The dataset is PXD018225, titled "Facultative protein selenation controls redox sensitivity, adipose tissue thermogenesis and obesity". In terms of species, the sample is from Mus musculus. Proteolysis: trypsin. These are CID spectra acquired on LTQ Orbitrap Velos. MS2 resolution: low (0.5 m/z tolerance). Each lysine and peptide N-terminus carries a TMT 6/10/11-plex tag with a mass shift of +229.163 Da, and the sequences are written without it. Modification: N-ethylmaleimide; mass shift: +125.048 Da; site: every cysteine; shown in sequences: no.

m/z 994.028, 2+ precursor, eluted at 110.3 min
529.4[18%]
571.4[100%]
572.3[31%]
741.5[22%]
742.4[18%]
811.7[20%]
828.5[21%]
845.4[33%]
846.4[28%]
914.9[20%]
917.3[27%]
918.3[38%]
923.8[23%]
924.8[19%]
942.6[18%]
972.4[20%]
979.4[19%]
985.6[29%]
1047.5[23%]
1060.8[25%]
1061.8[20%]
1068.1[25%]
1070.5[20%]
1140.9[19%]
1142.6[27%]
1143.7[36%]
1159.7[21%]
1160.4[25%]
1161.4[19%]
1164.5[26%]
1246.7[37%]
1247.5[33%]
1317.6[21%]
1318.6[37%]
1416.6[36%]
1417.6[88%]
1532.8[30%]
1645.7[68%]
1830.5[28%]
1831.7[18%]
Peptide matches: {"ILDVASLEALNECSR": "good"}
Calculated mass: 1986.0295 Da | Intensity explained: 31% | Backbone bonds with an ion: 6 of 14 | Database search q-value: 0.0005 | Species: Mus musculus | Precursor neutral mass: 1986.041 Da | Order taken from the database: I1-D3, L7-E8, L10-R15
Matched peaks: b3 at 571.4, y10 at 1246.7, y12 at 1416.6, y10 M+1 at 1247.5, b3 M+1 at 572.3, y6 at 846.4, b5 at 741.5, y11 at 1317.6, y9 at 1159.7, b6 at 828.5, b8 at 1070.5